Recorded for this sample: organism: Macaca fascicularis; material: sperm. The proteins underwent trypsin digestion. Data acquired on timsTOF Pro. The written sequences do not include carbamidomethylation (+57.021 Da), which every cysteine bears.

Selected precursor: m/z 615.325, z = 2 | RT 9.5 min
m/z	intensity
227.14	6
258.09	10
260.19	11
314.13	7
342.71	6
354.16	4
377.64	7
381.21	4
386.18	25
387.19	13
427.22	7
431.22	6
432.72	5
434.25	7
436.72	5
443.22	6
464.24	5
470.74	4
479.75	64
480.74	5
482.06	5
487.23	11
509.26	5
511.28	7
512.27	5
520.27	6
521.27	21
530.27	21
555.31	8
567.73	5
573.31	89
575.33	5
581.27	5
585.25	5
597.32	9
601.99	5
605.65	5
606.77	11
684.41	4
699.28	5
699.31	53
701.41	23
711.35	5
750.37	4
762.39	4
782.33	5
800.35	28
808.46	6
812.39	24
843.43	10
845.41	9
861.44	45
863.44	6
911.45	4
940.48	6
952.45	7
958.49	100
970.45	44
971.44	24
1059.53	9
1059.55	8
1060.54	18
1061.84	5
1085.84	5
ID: GITPCKPTDIK
Confidence: high
Alternatives: n/a
PTMs: only the fixed ones; Share of listed intensity explained: 61%; Precursor neutral mass: 1228.635 Da
Annotated peaks:
ion	m/z
y8	958.49
y5	573.31
y8^2	479.75
int(PCKPTD)	699.31
y7	861.44
b9	970.45
y6	701.41
y9^2	530.27
y9-H2O^2	521.27
int(TPCK)	487.23
y2	260.19
y7-H2O	843.43
int(PC)	258.09
y5-H2O	555.31
y9	1059.55
int(PTD)	314.13
b9-H2O	952.45
y8-H2O	940.48
y7^2	431.22
y8-H2O^2	470.74